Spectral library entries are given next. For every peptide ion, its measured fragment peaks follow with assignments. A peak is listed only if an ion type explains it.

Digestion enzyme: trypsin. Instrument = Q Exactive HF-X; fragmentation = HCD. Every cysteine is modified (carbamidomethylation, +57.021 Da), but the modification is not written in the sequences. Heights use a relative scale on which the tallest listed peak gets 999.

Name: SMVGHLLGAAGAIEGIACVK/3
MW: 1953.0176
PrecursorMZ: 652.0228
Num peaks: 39
104.055 61 immonium M
129.104 103 y1-H2O
130.088 77 y1-NH3
143.084 58 AA internal
147.115 154 y1
157.136 107 AI-CO internal
185.131 90 AI internal
191.088 73 a2
215.143 80 IE-CO internal
219.083 65 b2
232.078 45 AC internal
242.153 62 LGA internal
243.136 137 IE internal
246.185 106 y2
300.160 72 IEG internal
406.217 279 y3
433.733 58 b9^2
469.254 77 b10^2
477.254 400 y4
488.762 71 b11-H2O^2
497.767 235 b11^2
512.234 60 b5
533.288 110 b12^2
590.341 137 y5
625.324 115 b6
647.363 999 y6
738.407 129 b7
758.393 167 y7-H2O
776.407 919 y7
795.428 90 b8
866.466 259 b9
889.492 282 y8
937.505 140 b10
960.525 49 y9
994.526 371 b11
1017.558 95 y10
1037.565 69 a12
1065.565 671 b12
1178.653 53 b13
Assignment confidence: firm, 99%

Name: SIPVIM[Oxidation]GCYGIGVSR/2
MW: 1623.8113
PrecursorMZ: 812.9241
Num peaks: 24
169.136 191 PV-CO internal
173.131 167 a2
175.122 43 y1
197.131 305 PV internal
201.126 54 b2
261.129 51 IM[Oxidation] internal
262.155 68 y2
298.180 42 b3
310.217 123 IPV internal
397.251 31 b4
418.246 106 y4
457.254 90 PVIM[Oxidation] internal
588.354 73 y6
614.802 94 y11^2
680.866 143 y13-CH4SO^2
712.864 999 y13^2
751.420 64 y7
911.453 38 y8
968.475 246 y9
1051.515 80 y10-CH4SO
1115.511 187 y10
1164.598 64 y11-CH4SO
1228.596 144 y11
1424.717 60 y13
Assignment confidence: firm, 99%

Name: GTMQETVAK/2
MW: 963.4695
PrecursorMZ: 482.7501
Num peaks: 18
101.072 118 immonium Q
104.055 999 immonium M
129.104 737 y1-H2O
130.089 264 y1-NH3
131.083 344 a2
147.115 540 y1
159.079 294 b2
201.126 142 y2-NH3
218.153 411 y2
317.222 105 y3
403.712 129 y7^2
418.271 136 y4
473.744 135 precursor-H2O^2
547.317 361 y5
658.349 232 y6-NH3
675.376 507 y6
806.418 394 y7
818.389 103 b8
Assignment confidence: firm, 99%